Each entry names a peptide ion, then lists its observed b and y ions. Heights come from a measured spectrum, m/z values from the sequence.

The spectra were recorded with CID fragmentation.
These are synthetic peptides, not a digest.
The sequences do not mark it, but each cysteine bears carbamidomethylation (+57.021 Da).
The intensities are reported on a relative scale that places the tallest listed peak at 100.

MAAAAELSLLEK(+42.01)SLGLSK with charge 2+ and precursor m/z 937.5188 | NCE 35
274.1220 2 b3
345.1591 5 b4
347.2289 36 y3
404.2504 89 y4
416.1962 4 b5
508.8029 3 y9^2+
517.3344 55 y5
545.2388 10 b6
565.3450 3 y10^2+
604.3665 97 y6
608.8610 2 y11^2+
635.8392 1 b12^2+
658.3229 24 b7
665.4030 2 y12^2+
729.9243 9 y13^2+
735.8973 1 b14^2+
745.3549 14 b8
764.4080 14 b15^2+
765.4429 5 y14^2+
774.4720 76 y7
800.9614 6 y15^2+
820.9500 7 b16^2+
836.4800 6 y16^2+
858.4390 30 b9
864.4661 10 b17^2+
871.9985 11 y17^2+
903.5146 100 y8
971.5230 44 b10
1016.5986 78 y9
1100.5657 40 b11
1129.6827 36 y10
1216.7147 66 y11
1270.6711 72 b12
1329.7988 24 y12
1357.7031 40 b13
1458.8414 7 y13
1470.7872 15 b14
1527.8087 53 b15
1529.8785 19 y14
1600.9156 2 y15
1640.8928 80 b16
1671.9528 2 y16
1727.9248 13 b17

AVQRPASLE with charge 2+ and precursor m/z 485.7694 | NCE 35
148.0604 19 y1
171.1128 19 b2
228.1399 3 b4^2+
261.1445 29 y2
299.1714 13 b3
348.1765 11 y3
355.7008 7 b7^2+
400.7167 83 y7^2+
412.2429 100 b8^2+
450.2509 17 y8^2+
455.2725 62 b4
516.2664 51 y5
552.3253 2 b5
623.3624 23 b6
672.3675 33 y6
710.3944 43 b7
800.4261 83 y7
823.4785 79 b8

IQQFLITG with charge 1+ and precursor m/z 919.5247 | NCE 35
370.2085 2 b3
517.2769 5 b4
550.3235 2 y5
630.3610 28 b5
678.3821 7 y6
743.4450 100 b6
806.4407 2 y7
844.4927 51 b7

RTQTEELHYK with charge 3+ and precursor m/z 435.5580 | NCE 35
129.5817 8 b2^2+
147.1128 8 y1
193.6110 4 b3^2+
224.1212 9 y3^2+
244.1348 6 b4^2+
258.1561 28 b2
280.6632 38 y4^2+
308.6561 2 b5^2+
310.1761 66 y2
345.1845 19 y5^2+
373.1774 6 b6^2+
386.2146 66 b3
409.7058 9 y6^2+
429.7194 25 b7^2+
447.2350 43 y3
460.2296 15 y7^2+
487.2623 55 b4
498.2489 57 b8^2+
524.2589 6 y8^2+
560.3191 70 y4
574.7828 2 y9^2+
579.7805 36 b9^2+
616.3049 47 b5
689.3617 100 y5
745.3475 34 b6
818.4043 21 y6
858.4316 19 b7
919.4520 6 y7

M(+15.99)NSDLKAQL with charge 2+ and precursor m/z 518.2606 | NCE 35
260.1605 6 y2
262.0856 19 b2
331.1976 7 y3
344.2054 1 y6^2+
349.1176 9 b3
388.6840 5 b7^2+
444.7429 37 y8^2+
452.7133 100 b8^2+
459.2926 21 y4
464.1446 16 b4
572.3766 15 y5
577.2286 21 b5
687.4036 25 y6
705.3236 9 b6
774.4356 37 y7
776.3607 22 b7
888.4785 5 y8
904.4193 12 b8

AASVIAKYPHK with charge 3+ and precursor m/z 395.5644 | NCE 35
143.0815 9 b2
336.6950 1 y5^2+
372.2136 2 y6^2+
381.2245 2 y3
428.7556 8 y7^2+
478.2898 6 y8^2+
513.3031 21 b6
519.7902 2 b10^2+
521.8058 100 y9^2+
544.2878 1 y4
557.3244 18 y10^2+

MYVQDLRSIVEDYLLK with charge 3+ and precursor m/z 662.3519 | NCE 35
268.6758 2 y4^2+
295.1111 11 b2
394.1795 4 b3
440.2448 4 y7^2+
453.7287 5 b7^2+
497.2448 5 b8^2+
522.2381 1 b4
536.3442 3 y4
540.3028 16 y9^2+
553.7868 7 b9^2+
603.3210 9 b10^2+
618.3533 3 y10^2+
637.2650 6 b5
651.3712 4 y5
674.8954 25 y11^2+
725.3558 2 b12^2+
732.4089 10 y12^2+
780.4138 11 y6
796.4381 30 y13^2+
806.8875 1 b13^2+
845.9724 100 y14^2+
863.4294 3 b14^2+
879.4822 40 y7
919.9715 3 b15^2+
927.5040 31 y15^2+
993.4822 4 b8
1079.5983 3 y9
1106.5663 3 b9

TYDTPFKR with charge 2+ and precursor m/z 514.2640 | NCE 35
175.1190 11 y1
265.1183 22 b2
274.1712 6 y4^2+
303.2139 5 y2
324.6950 15 y5^2+
380.1452 23 b3
382.2085 22 y6^2+
427.2082 2 b7^2+
450.2823 5 y3
463.7402 29 y7^2+
481.1929 13 b4
547.3351 61 y4
648.3828 50 y5
763.4097 100 y6
853.4091 2 b7
926.4730 1 y7

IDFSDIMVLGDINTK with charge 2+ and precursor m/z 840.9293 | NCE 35
248.1605 1 y2
362.2034 11 y3
376.1867 7 b3
380.7136 3 y7^2+
430.2478 1 y8^2+
463.2187 6 b4
475.2875 13 y4
495.7681 2 y9^2+
552.3101 5 y10^2+
578.2457 14 b5
590.3144 21 y5
609.8235 3 y11^2+
647.3359 100 y6
653.3396 6 y12^2+
691.3297 40 b6
726.8738 16 y13^2+
760.4199 59 y7
784.3873 23 y14^2+
822.3702 82 b7
859.4883 34 y8
921.4387 45 b8
990.5289 51 y9
1034.5227 48 b9
1091.5442 16 b10
1103.6129 16 y10
1206.5710 7 b11
1218.6399 9 y11
1305.6719 4 y12
1319.6552 12 b12
1433.6981 3 b13
1452.7402 4 y13
1534.7457 4 b14

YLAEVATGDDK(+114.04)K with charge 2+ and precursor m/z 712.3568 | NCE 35
277.1547 11 b2
348.1918 10 b3
389.2507 12 y2
424.7090 2 y7^2+
474.2433 1 y8^2+
477.2344 18 b4
504.2776 15 y3
538.7646 3 y9^2+
574.2831 25 y10^2+
576.3028 30 b5
619.3046 35 y4
630.8251 6 y11^2+
639.3041 8 b11^2+
647.3399 36 b6
676.3260 46 y5
748.3876 8 b7
777.3737 54 y6
805.4091 4 b8
848.4108 100 y7
920.4360 10 b9
947.4792 28 y8
1035.4629 7 b10
1076.5219 14 y9
1147.5590 28 y10
1260.6431 2 y11
1277.6008 8 b11

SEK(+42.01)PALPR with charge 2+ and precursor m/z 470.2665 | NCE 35
217.0819 5 b2
272.1717 17 y2
362.2292 60 y6^2+
385.2558 4 y3
387.1874 49 b3
426.7505 1 y7^2+
456.2929 2 y4
553.3456 100 y5
555.2773 3 b5
668.3614 12 b6
723.4512 15 y6

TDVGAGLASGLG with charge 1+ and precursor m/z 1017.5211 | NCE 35
517.2980 2 y6
574.3195 4 y7
614.3144 11 b7
645.3566 2 y8
685.3515 17 b8
702.3781 9 y9
772.3835 14 b9
801.4465 8 y10
829.4050 16 b10
942.4891 100 b11

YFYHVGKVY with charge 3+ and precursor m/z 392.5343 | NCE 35
182.0812 4 y1
281.1496 2 y2
283.1708 35 y5^2+
306.1343 4 b4^2+
311.1390 9 b2
351.7003 9 y6^2+
355.6685 1 b5^2+
384.1792 2 b6^2+
433.2320 100 y7^2+
448.2267 2 b7^2+
466.2660 7 y4
497.7609 4 b8^2+
506.7662 84 y8^2+
565.3344 7 y5
611.2612 3 b4
702.3933 2 y6

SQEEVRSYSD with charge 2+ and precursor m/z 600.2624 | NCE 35
216.0979 22 b2
221.0768 28 y2
345.1405 11 b3
384.1401 6 y3
408.6960 4 b7^2+
471.1722 13 y4
474.1831 13 b4
490.2276 8 b8^2+
492.7171 2 y8^2+
533.7437 100 b9^2+
556.7463 18 y9^2+
573.2515 22 b5
627.2733 47 y5
726.3417 25 y6
729.3526 26 b6
816.3846 12 b7
855.3843 25 y7
979.4479 73 b8
984.4269 65 y8
1066.4800 3 b9